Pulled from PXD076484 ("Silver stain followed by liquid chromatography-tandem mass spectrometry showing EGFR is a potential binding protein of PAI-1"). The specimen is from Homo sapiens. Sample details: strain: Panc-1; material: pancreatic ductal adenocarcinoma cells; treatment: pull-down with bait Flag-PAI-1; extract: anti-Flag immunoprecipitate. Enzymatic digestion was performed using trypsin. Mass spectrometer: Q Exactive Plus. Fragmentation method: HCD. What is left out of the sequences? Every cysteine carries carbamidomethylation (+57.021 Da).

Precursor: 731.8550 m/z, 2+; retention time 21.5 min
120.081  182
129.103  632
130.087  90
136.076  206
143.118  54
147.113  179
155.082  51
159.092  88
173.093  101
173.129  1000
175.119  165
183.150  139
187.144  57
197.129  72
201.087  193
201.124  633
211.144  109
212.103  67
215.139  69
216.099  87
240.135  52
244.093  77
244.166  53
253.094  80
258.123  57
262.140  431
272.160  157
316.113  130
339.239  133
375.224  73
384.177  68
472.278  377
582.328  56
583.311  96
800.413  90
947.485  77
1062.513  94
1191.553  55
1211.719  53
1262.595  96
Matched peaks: y(2)+ 262.140, y(3)+ 375.224, y(4)+ 472.278, y(7)+ 800.413, y(8)+ 947.485, y(9)+ 1062.513, y(10)+ 1191.553, y(11)+ 1262.595, b(2)+ 201.124, b(3)+ 272.160, y(5)-H2O+ 582.328, y(5)-NH3+ 583.311, a(2)+ 173.129, a(3)+ 244.166, AE-CO internal 173.093, PI-CO internal 183.150, AE internal 201.087, PI internal 211.144, AED internal 316.113, PIK internal 339.239, Imm-F 120.081
Likeliest peptide: SLAEDFAEQPIKD, probability 99%
Mods: none | Chemical formula: C64H99N15O24 | Calculated monoisotopic mass: 1461.6987 Da | Precursor mass error: -2.2 ppm | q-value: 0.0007 | Protein match: Hypoxia up-regulated protein 1 (HYOU1, Q9Y4L1) | Protein positions: 159-171 | Specificity: one end was not made by the enzyme